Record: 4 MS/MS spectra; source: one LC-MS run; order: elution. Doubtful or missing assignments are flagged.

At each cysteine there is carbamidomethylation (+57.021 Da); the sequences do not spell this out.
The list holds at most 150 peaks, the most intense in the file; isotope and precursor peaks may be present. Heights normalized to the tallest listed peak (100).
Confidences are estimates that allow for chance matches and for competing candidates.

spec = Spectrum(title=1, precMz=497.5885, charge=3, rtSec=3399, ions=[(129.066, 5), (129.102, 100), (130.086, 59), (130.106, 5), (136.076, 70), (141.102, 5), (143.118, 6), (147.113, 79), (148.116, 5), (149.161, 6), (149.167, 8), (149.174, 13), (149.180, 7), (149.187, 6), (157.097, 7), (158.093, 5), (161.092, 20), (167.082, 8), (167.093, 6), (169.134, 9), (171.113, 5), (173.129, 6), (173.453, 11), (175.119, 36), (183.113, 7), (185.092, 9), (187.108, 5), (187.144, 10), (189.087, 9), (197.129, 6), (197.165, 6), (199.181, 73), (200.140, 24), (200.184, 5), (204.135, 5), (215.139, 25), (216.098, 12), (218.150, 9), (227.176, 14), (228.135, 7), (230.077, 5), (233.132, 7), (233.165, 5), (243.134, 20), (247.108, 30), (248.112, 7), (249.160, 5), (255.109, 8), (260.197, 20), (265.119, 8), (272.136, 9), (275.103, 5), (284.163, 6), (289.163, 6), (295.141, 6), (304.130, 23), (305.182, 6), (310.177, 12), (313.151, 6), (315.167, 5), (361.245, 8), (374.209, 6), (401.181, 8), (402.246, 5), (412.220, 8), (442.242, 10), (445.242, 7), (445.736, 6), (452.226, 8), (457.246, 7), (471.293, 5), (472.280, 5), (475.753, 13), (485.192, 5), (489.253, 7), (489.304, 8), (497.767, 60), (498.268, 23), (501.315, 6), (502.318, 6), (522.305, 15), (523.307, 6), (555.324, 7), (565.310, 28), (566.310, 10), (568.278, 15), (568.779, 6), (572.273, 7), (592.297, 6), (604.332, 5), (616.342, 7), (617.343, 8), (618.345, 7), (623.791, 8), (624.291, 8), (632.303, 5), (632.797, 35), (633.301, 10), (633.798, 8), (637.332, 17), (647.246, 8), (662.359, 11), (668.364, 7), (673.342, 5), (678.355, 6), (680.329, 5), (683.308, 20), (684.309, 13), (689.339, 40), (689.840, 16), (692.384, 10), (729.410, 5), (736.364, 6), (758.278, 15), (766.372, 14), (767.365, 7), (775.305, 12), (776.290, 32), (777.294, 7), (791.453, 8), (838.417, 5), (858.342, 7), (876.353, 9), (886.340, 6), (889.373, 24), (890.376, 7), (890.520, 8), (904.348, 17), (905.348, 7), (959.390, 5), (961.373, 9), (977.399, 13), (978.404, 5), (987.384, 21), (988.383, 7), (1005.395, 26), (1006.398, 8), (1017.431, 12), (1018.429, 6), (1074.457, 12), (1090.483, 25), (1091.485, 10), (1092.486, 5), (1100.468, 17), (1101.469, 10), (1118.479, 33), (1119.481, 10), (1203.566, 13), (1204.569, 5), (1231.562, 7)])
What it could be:
1) ILEMDREN(+0.98)QTIK [probable, 95%]
Mass error: -0.7 ppm
Neutral mass: 1489.744 Da
Order taken from the database: M4-D5, R6-E7
Fragment ions:
ion	m/z
y1-H2O	129.102
y1-NH3	130.086
y1-H2O isotope	130.106
y1	147.113
y1 isotope	148.116
a2	199.181
a2 isotope	200.184
b2	227.176
y2	260.197
y3	361.245
int(DRE)	401.181
y7 2+	445.242
y4-H2O	471.293
y4-NH3	472.280
y4	489.304
y9 2+	568.278
y9 2+ isotope	568.779
y5	604.332
y10-H2O 2+	623.791
y10-H2O 2+ isotope	624.291
y10 2+	632.797
y10 2+ isotope	633.301
y10 2+ 2nd isotope	633.798
y11-H2O 2+	680.329
y11 2+	689.339
y11 2+ isotope	689.840
a10	1203.566
a10 isotope	1204.569
b10	1231.562

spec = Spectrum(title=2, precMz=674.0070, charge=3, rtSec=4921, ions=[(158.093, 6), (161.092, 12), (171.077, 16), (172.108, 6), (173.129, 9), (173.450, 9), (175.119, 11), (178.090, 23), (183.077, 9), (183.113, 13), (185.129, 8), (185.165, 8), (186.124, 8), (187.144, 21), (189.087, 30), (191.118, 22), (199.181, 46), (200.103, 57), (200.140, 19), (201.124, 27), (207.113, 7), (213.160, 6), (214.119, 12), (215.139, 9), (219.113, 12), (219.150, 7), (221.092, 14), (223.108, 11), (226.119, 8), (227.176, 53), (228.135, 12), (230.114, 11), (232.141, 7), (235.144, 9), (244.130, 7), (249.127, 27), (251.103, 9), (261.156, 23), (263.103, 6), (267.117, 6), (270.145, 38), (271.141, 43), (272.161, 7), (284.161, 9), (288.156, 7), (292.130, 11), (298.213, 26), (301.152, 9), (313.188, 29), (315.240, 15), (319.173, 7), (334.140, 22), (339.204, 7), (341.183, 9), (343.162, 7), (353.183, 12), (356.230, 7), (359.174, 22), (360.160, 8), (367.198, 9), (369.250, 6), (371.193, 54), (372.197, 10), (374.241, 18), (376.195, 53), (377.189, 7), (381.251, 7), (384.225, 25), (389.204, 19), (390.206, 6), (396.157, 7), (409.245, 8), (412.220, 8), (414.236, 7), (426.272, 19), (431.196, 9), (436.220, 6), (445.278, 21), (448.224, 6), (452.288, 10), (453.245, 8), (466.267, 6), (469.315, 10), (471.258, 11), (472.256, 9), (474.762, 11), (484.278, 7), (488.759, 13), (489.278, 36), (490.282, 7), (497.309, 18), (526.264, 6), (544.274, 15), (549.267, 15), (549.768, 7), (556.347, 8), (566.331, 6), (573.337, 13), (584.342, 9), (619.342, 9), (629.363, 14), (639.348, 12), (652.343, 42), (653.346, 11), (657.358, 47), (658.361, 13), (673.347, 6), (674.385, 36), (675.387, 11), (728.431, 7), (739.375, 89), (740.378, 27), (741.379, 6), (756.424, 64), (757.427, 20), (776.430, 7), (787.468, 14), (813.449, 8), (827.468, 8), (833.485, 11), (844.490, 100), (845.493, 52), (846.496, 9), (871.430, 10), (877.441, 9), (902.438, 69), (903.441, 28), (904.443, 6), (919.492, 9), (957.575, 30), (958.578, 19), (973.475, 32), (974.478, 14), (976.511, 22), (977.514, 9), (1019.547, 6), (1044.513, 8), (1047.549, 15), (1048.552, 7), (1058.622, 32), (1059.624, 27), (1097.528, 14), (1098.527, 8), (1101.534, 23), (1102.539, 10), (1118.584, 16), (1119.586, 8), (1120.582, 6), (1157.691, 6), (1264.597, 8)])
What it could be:
1) AEGK(+14.02)GSIVYGAAYSYLGSGR [favoured, 80%]
2) AE(+14.02)GKGSIVYGAAYSYLGSGR [outside chance, 5%]
Localization is not certain.
Neutral mass: 2018.999 Da
Fragment ions under the best match:
ion	m/z
y1-NH3	158.093
y1	175.119
b2-H2O	183.077
int(GAA)	200.103
a3	230.114
y2	232.141
int(YGA)	292.130
y3	319.173
y4	376.195
b10 2+	488.759
y5	489.278
y5 isotope	490.282
b6-H2O	526.264
b6	544.274
a7	629.363
b7-H2O	639.348
y6	652.343
y6 isotope	653.346
b7	657.358
b7 isotope	658.361
a8	728.431
y7	739.375
y7 isotope	740.378
y7 2nd isotope	741.379
b8	756.424
b8 isotope	757.427
y8	902.438
y8 isotope	903.441
y8 2nd isotope	904.443
b9	919.492
y9	973.475
y9 isotope	974.478
b10	976.511
b10 isotope	977.514
a11	1019.547
y10	1044.513
b11	1047.549
b11 isotope	1048.552
y11	1101.534
y11 isotope	1102.539
b12	1118.584
b12 isotope	1119.586
b12 2nd isotope	1120.582
y12	1264.597

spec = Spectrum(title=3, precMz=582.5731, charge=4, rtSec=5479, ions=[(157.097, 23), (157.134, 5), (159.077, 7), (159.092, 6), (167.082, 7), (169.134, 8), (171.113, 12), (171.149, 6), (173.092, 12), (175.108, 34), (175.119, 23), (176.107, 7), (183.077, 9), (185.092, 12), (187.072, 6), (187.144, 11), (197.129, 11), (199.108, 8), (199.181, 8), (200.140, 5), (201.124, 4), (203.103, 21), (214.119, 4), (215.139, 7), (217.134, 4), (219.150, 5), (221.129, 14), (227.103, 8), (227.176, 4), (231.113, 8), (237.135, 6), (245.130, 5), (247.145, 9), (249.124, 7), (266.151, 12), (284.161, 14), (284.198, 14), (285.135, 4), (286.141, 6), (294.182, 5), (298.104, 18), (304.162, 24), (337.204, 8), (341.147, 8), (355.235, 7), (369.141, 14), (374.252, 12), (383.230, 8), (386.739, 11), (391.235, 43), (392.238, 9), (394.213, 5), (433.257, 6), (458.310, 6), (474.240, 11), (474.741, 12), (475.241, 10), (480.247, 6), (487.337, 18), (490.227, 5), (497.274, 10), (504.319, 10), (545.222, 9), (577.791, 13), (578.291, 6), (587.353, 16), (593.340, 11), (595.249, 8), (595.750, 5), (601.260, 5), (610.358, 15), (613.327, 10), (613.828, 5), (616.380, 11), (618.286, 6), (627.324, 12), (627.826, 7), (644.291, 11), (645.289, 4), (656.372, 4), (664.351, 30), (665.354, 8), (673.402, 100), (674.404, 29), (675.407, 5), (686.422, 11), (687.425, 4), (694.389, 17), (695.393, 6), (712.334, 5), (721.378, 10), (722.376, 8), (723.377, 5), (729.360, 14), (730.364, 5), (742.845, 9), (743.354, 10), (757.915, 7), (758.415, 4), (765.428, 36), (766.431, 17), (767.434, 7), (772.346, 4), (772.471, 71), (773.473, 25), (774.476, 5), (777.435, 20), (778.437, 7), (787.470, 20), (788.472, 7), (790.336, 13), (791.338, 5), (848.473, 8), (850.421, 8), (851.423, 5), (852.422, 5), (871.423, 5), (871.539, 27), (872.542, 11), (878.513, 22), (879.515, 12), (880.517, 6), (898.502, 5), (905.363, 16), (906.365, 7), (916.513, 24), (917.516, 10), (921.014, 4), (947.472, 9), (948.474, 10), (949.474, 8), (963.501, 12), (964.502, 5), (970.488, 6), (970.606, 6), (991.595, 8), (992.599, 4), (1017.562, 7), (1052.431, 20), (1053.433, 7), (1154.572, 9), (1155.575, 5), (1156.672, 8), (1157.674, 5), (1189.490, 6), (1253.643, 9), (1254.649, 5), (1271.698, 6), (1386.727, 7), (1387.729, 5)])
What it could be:
1) TTPSVVNIKDN(+0.98)GEVVVGEIAKR selected as M+1 [probable, 90%]
Neutral mass: 2326.263 Da (M+1 peak)
Order taken from the database: P3-V5, V6-I8, G12-E13, A20-K21
Fragment ions:
ion	m/z
a2	175.108
y1	175.119
b2-H2O	185.092
b2	203.103
int(PSV-H2O)	266.151
int(PSV)	284.161
int(TPS)	286.141
y6 2+	337.204
int(VVVG)	355.235
y3	374.252
int(PSVV)	383.230
y7 2+	386.739
y4	487.337
int(PSVVN)	497.274
int(PSVVNI)	610.358
y5	616.380
y6-NH3	656.372
y6	673.402
y6 isotope	674.404
y6 2nd isotope	675.407
y14 2+	757.915
y14 2+ isotope	758.415
y7	772.471
y7 isotope	773.473
y7 2nd isotope	774.476
y8	871.539
y8 isotope	872.542
y17 2+	921.014
y9	970.606
y11	1156.672
y11 isotope	1157.674
y12	1271.698
y13	1386.727
y13 isotope	1387.729

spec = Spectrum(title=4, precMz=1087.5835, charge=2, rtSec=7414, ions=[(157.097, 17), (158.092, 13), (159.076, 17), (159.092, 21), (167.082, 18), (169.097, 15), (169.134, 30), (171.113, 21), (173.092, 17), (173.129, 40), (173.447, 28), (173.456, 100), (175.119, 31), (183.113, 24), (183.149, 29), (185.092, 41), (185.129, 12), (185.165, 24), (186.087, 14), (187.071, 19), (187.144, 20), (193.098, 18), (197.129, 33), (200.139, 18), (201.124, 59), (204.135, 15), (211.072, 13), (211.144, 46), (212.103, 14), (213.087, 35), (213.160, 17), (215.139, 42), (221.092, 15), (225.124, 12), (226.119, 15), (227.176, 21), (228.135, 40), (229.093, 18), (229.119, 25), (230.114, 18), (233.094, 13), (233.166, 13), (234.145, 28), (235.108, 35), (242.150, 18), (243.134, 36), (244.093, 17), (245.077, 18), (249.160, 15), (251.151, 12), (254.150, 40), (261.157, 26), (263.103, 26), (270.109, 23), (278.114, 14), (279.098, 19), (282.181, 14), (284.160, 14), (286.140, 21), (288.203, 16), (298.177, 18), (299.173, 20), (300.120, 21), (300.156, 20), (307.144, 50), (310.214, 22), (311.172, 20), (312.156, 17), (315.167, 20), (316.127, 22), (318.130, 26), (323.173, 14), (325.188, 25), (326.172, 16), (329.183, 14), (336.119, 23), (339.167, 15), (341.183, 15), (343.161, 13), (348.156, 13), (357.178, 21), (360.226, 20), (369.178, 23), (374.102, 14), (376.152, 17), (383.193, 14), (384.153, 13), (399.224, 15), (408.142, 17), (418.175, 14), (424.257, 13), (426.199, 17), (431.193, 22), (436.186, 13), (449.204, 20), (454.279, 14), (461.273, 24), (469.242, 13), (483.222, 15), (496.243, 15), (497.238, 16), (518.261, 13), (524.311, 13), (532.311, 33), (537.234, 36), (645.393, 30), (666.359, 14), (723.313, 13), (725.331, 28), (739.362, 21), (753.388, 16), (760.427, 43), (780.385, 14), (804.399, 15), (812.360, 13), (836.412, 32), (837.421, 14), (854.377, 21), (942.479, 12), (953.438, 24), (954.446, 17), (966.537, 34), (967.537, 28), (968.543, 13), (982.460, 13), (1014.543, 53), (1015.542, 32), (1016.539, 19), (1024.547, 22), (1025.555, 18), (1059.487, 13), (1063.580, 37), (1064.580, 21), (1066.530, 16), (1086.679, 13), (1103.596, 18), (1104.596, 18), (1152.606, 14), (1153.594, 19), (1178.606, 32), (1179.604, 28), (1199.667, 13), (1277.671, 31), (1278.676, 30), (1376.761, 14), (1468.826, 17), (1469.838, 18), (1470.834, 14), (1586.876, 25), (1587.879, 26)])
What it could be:
1) ASLNNSPLVVDGFVDLANISK selected as M+1 [secure, 98%]
Neutral mass: 2173.152 Da (M+1 peak)
Order taken from the database: A1-S2, L3-S6, P7-V9, G12-V14, N18-I19, S20-K21
Fragment ions:
ion	m/z
b2	159.076
y2	234.145
b3-H2O	254.150
b4-NH3	369.178
y4	461.273
b5-NH3	483.222
y5	532.311
y6	645.393
y7	760.427
b8-NH3	780.385
y10	1063.580
y10 isotope	1064.580
y11	1178.606
y11 isotope	1179.604
y12	1277.671
y12 isotope	1278.676
y15	1586.876
y15 isotope	1587.879

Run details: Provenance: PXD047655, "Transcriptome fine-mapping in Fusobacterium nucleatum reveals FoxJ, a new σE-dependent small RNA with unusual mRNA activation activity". Sample source (organism): Fusobacterium nucleatum subsp. nucleatum ATCC 23726. Conditions of this sample: strain: ATCC 23726; material: cells; genome: NZ_CP028109.1. Cleaved with trypsin. Precursors were fragmented using HCD; instrument: Orbitrap Fusion.